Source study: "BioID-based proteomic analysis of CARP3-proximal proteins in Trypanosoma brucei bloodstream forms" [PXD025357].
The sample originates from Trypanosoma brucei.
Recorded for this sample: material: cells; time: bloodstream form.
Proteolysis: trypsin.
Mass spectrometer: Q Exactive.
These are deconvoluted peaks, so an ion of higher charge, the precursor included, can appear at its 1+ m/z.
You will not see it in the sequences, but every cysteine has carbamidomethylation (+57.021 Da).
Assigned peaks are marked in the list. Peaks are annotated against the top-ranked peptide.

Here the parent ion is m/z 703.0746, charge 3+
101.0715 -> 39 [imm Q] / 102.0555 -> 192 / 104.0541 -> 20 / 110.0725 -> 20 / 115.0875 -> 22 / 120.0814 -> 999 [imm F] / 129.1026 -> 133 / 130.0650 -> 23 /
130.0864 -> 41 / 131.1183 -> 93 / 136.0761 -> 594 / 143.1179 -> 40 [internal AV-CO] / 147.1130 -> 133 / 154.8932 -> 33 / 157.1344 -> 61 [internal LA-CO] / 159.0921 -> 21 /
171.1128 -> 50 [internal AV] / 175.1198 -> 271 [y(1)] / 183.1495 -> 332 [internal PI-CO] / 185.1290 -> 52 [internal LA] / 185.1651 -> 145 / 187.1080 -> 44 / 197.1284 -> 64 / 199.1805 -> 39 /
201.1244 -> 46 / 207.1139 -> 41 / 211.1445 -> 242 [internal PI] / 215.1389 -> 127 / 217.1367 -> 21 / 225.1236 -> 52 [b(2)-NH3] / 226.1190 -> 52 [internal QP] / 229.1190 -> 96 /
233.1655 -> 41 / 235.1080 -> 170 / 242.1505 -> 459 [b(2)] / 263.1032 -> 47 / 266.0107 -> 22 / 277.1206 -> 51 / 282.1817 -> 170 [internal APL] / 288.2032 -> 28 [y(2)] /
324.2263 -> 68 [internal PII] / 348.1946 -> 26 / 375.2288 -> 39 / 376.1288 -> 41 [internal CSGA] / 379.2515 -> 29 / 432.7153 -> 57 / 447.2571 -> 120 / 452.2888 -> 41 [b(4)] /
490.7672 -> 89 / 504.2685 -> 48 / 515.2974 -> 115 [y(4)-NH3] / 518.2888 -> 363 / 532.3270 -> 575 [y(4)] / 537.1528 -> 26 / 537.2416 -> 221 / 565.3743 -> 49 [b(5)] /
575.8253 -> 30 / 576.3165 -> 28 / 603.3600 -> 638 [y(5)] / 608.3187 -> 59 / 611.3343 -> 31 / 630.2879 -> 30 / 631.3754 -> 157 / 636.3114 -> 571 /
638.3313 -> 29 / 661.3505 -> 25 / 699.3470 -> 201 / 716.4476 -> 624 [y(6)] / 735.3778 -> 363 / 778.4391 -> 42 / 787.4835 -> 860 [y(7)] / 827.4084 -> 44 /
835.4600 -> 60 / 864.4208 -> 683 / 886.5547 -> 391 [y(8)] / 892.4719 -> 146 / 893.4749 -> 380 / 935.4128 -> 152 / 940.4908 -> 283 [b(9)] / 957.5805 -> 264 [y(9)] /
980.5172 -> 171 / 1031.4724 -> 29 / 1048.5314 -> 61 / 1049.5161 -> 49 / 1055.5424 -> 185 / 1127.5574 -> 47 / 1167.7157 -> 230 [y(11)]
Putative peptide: IQPIICSGAPLAVALAPFIR
Confidence: almost certain, 99%
Modified residues: only the fixed ones
Formula: C98H163N25O24S
Theoretical neutral mass: 2106.2024 Da
Precursor error: -0.2 ppm
Matched intensity: 51%
Protein match: Glyceraldehyde-3-phosphate dehydrogenase, putative (Tb09.211.1370, Q38E18)
Measured neutral mass: 2106.202 Da
Residues whose order the peaks leave open: I1-Q2, P3-I4, C6-A9, P10-L11, P17-F18